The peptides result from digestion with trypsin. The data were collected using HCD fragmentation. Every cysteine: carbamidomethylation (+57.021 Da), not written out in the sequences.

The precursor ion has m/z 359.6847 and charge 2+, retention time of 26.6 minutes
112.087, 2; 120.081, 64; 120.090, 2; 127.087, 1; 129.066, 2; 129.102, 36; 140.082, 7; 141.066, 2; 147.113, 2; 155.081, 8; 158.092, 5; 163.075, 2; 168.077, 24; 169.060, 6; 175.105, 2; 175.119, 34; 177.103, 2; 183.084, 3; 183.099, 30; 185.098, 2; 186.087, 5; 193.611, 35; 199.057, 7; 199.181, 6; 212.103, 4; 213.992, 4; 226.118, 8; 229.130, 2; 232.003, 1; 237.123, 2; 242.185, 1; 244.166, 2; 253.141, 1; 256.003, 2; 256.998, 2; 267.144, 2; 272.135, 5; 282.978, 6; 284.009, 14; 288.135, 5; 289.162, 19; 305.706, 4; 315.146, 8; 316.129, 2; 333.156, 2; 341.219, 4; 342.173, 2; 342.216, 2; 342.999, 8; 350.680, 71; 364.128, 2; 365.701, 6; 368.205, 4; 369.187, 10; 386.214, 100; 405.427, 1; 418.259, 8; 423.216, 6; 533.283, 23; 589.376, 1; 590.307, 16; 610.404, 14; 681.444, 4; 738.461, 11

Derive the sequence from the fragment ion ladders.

Precursor neutral mass is 717.355 Da (m/z 359.6847, charge state 2+).

y series, read from the C-terminus, beginning at water plus a proton (19.018):
y1 175.119: +156.101 = R
y2 289.162: +114.043 = N
y3 386.214: +97.052 = P
y4 533.283: +147.069 = F
y5 590.307: +57.024 = G
What remains between the final y ion and the whole peptide (MH+)? 128.06 = Q

b series read N-terminus first; origin at a proton (1.007):
b2 186.087: +185.080 = a gap that could be A + N, or G + Q
b3 333.156: +147.069 = F
End of the b ladder to MH+ - H2O: 367.20 = residues not identified by this step

matched_peptide = QGFPNR; calculated_mass = 717.356 Da.

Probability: 99%
Peak annotations:
ion	m/z
R-NH3 immonium	112.087
F immonium	120.081
a2	158.092
b2-H2O	168.077
b2-NH3	169.060
y1	175.119
b2	186.087
int(PN)	212.103
y4²⁺	267.144
y2-NH3	272.135
y2	289.162
b3-H2O	315.146
b3-NH3	316.129
b3	333.156
parent-H2O²⁺	350.680
y3-H2O	368.205
y3-NH3	369.187
y3	386.214
y4	533.283
y5	590.307